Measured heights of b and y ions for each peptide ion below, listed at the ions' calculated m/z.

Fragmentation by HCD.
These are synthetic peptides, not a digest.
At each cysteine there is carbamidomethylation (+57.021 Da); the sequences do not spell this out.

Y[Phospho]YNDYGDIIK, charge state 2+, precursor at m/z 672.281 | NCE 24
147.113; I=22 <y1>
260.197; I=16 <y2>
373.281; I=8 <y3>
407.100; I=31 <b2>
469.235; I=2 <y8 2+>
488.308; I=5 <y4>
521.143; I=8 <b3>
545.329; I=46 <y5>
550.767; I=7 <y9 2+>
636.170; I=18 <b4>
708.393; I=40 <y6>
799.233; I=7 <b5>
823.420; I=45 <y7>
937.463; I=100 <y8>
971.282; I=2 <b7>
1084.366; I=6 <b8>
1100.526; I=6 <y9>
1197.450; I=4 <b9>

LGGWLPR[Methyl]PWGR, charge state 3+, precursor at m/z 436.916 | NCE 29
171.113; I=6 <b2>
175.119; I=2 <y1>
391.725; I=12 <y6 2+>
414.214; I=2 <b4>
448.267; I=8 <y7 2+>
515.273; I=5 <y4>
541.306; I=6 <y8 2+>
569.817; I=29 <y9 2+>
598.328; I=100 <y10 2+>

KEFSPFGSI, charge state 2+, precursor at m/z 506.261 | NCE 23
132.102; I=76 <y1>
219.134; I=51 <y2>
258.145; I=20 <b2>
276.155; I=22 <y3>
295.153; I=4 <b5 2+>
368.687; I=6 <b6 2+>
397.198; I=14 <b7 2+>
405.213; I=27 <b3>
423.224; I=4 <y4>
440.714; I=28 <b8 2+>
492.245; I=33 <b4>
520.277; I=43 <y5>
589.298; I=16 <b5>
607.309; I=21 <y6>
736.366; I=61 <b6>
754.377; I=4 <y7>
793.388; I=69 <b7>
880.420; I=100 <b8>

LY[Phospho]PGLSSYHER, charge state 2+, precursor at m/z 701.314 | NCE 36
175.119; I=25 <y1>
304.162; I=5 <y2>
357.121; I=34 <b2>
389.678; I=2 <y6 2+>
441.220; I=8 <y3>
446.220; I=4 <y7 2+>
474.730; I=8 <y8 2+>
511.195; I=3 <b4>
523.257; I=37 <y9 2+>
604.284; I=8 <y4>
644.772; I=1 <y10 2+>
691.316; I=18 <y5>
778.348; I=52 <y6>
891.432; I=14 <y7>
948.453; I=41 <y8>
1045.506; I=100 <y9>
1288.536; I=1 <y10>

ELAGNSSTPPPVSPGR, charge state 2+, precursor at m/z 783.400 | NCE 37
175.119; I=4 <y1>
243.134; I=9 <b2>
314.171; I=1 <b3>
329.193; I=20 <y3>
403.730; I=9 <y8 2+>
416.225; I=15 <y4>
485.235; I=1 <b5>
515.294; I=2 <y5>
612.346; I=16 <y6>
709.399; I=23 <y7>
806.452; I=100 <y8>
907.500; I=14 <y9>
994.532; I=15 <y10>
1081.564; I=13 <y11>
1195.607; I=4 <y12>
1252.628; I=7 <y13>
1323.665; I=4 <y14>

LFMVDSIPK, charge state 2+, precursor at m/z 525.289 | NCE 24
147.113; I=1 <y1>
244.166; I=16 <y2>
261.160; I=48 <b2>
392.200; I=6 <b3>
395.212; I=5 <y7 2+>
444.282; I=4 <y4>
468.747; I=4 <y8 2+>
491.269; I=2 <b4>
559.309; I=12 <y5>
658.377; I=30 <y6>
789.417; I=100 <y7>
806.412; I=1 <b7>
936.486; I=20 <y8>

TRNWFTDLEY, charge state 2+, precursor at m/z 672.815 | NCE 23
182.081; I=54 <y1>
258.156; I=4 <b2>
311.124; I=30 <y2>
372.199; I=3 <b3>
424.208; I=7 <y3>
461.214; I=23 <b7 2+>
517.756; I=39 <b8 2+>
539.235; I=5 <y4>
558.278; I=14 <b4>
582.278; I=69 <b9 2+>
640.282; I=11 <y5>
705.347; I=36 <b5>
787.351; I=4 <y6>
806.394; I=25 <b6>
921.421; I=55 <b7>
973.430; I=1 <y7>
1034.505; I=100 <b8>
1087.473; I=2 <y8>
1163.548; I=70 <b9>

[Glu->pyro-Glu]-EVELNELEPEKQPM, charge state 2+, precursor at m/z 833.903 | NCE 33
150.058; I=6 <y1>
211.108; I=9 <b2>
247.111; I=100 <y2>
340.150; I=26 <b3>
375.170; I=3 <y3>
453.234; I=14 <b4>
503.265; I=5 <y4>
567.277; I=11 <b5>
696.320; I=58 <b6>
729.360; I=21 <y6>
809.404; I=3 <b7>
858.403; I=4 <y7>
938.447; I=1 <b8>
971.487; I=2 <y8>
1214.572; I=1 <y10>
1420.695; I=10 <b12>

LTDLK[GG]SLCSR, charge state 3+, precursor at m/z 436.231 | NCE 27
175.119; I=8 <y1>
211.594; I=1 <y3 2+>
215.139; I=19 <b2>
262.151; I=11 <y2>
268.136; I=2 <y4 2+>
330.166; I=16 <b3>
343.198; I=2 <b5 2+>
422.182; I=57 <y3>
432.721; I=26 <y6 2+>
443.250; I=9 <b4>
489.263; I=20 <y7 2+>
535.266; I=28 <y4>
546.777; I=9 <y8 2+>
597.301; I=26 <y9 2+>
622.298; I=100 <y5>
685.388; I=3 <b5>
772.420; I=4 <b6>
864.436; I=20 <y6>
977.520; I=3 <y7>

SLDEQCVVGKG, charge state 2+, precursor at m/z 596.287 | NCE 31
201.123; I=40 <b2>
204.134; I=12 <y2>
261.156; I=62 <y3>
316.150; I=20 <b3>
360.224; I=34 <y4>
374.195; I=2 <y7 2+>
445.193; I=5 <b4>
459.293; I=11 <y5>
552.771; I=1 <y10 2+>
573.251; I=3 <b5>
619.323; I=23 <y6>
733.282; I=4 <b6>
747.382; I=19 <y7>
832.351; I=4 <b7>
876.424; I=22 <y8>
931.419; I=1 <b8>
991.451; I=100 <y9>

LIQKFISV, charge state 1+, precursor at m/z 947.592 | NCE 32
205.118; I=2 <y2>
227.175; I=22 <b2>
355.234; I=47 <b3>
483.329; I=24 <b4>
593.366; I=20 <y5>
630.397; I=100 <b5>
721.424; I=6 <y6>
743.481; I=52 <b6>
830.513; I=9 <b7>

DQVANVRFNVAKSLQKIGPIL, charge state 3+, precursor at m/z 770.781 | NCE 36
132.102; I=4 <y1>
244.093; I=100 <b2>
245.186; I=6 <y2>
342.239; I=9 <y3>
343.161; I=18 <b3>
399.260; I=8 <y4>
414.198; I=3 <b4>
512.344; I=4 <y5>
522.765; I=3 <b9 2+>
528.241; I=1 <b5>
548.858; I=6 <y10 2+>
572.299; I=3 <b10 2+>
584.377; I=1 <y11 2+>
640.439; I=8 <y6>
671.865; I=1 <b12 2+>
715.381; I=9 <b13 2+>
768.498; I=6 <y7>
783.411; I=2 <b7>
881.582; I=4 <y8>
900.000; I=3 <b16 2+>
949.073; I=4 <y17 2+>
956.542; I=3 <b17 2+>
968.614; I=13 <y9>
984.591; I=12 <y18 2+>
1034.125; I=7 <y19 2+>
1044.522; I=6 <b9>
1096.709; I=4 <y10>
1143.591; I=4 <b10>
1167.746; I=2 <y11>
1214.628; I=9 <b11>

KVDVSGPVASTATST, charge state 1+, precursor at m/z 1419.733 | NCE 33
343.198; I=14 <b3>
442.266; I=19 <b4>
529.298; I=14 <b5>
567.262; I=5 <y6>
586.320; I=25 <b6>
638.299; I=7 <y7>
683.372; I=14 <b7>
782.441; I=84 <b8>
834.420; I=29 <y9>
853.478; I=100 <b9>
891.442; I=25 <y10>
940.510; I=42 <b10>
978.474; I=11 <y11>
1041.557; I=27 <b11>
1077.542; I=4 <y12>
1112.595; I=42 <b12>
1213.642; I=29 <b13>
1300.674; I=19 <b14>